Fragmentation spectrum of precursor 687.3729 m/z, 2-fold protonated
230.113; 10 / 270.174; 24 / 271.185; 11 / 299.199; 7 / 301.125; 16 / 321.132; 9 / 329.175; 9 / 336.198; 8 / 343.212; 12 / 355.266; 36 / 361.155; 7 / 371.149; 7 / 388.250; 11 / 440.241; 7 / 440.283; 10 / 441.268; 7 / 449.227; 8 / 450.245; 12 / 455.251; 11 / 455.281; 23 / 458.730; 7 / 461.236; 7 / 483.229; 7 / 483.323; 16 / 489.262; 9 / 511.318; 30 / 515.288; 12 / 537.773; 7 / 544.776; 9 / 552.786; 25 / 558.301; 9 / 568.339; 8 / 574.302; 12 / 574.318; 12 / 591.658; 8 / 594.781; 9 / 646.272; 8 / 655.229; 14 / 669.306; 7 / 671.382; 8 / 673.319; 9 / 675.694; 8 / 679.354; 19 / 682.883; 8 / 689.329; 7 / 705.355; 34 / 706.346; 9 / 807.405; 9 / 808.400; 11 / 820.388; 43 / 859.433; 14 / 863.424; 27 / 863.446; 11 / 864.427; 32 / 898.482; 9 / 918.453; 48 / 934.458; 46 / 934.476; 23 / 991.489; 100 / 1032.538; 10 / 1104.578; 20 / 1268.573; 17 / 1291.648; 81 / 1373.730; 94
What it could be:
1. VGIIGAGTMGQ(+0.98)GIAK | fairly confident
Theoretical neutral mass: 1372.7384 Da; Intensity explained: 39%; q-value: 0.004
Peak identities:
230.113; 10 int AGT / 270.174; 24 unknown / 271.185; 11 unknown / 299.199; 7 unknown / 301.125; 16 unknown / 321.132; 9 unknown / 329.175; 9 unknown / 336.198; 8 unknown / 343.212; 12 unknown / 355.266; 36 unknown / 361.155; 7 int AGTM / 371.149; 7 unknown / 388.250; 11 y4 / 440.241; 7 unknown / 440.283; 10 b5 / 441.268; 7 unknown / 449.227; 8 unknown / 450.245; 12 unknown / 455.251; 11 unknown / 455.281; 23 unknown / 458.730; 7 y10-H2O²⁺ / 461.236; 7 unknown / 483.229; 7 unknown / 483.323; 16 a6 / 489.262; 9 unknown / 511.318; 30 b6 / 515.288; 12 unknown / 537.773; 7 unknown / 544.776; 9 unknown / 552.786; 25 y12²⁺ / 558.301; 9 unknown / 568.339; 8 b7 / 574.302; 12 unknown / 574.318; 12 y6 / 591.658; 8 unknown / 594.781; 9 unknown / 646.272; 8 unknown / 655.229; 14 unknown / 669.306; 7 unknown / 671.382; 8 unknown / 673.319; 9 unknown / 675.694; 8 unknown / 679.354; 19 unknown / 682.883; 8 unknown / 689.329; 7 unknown / 705.355; 34 y7 / 706.346; 9 unknown / 807.405; 9 unknown / 808.400; 11 unknown / 820.388; 43 unknown / 859.433; 14 unknown / 863.424; 27 y9 / 863.446; 11 unknown / 864.427; 32 unknown / 898.482; 9 unknown / 918.453; 48 unknown / 934.458; 46 y10 / 934.476; 23 unknown / 991.489; 100 y11 / 1032.538; 10 unknown / 1104.578; 20 y12 / 1268.573; 17 unknown / 1291.648; 81 unknown / 1373.730; 94 precursor

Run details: The digestion used trypsin.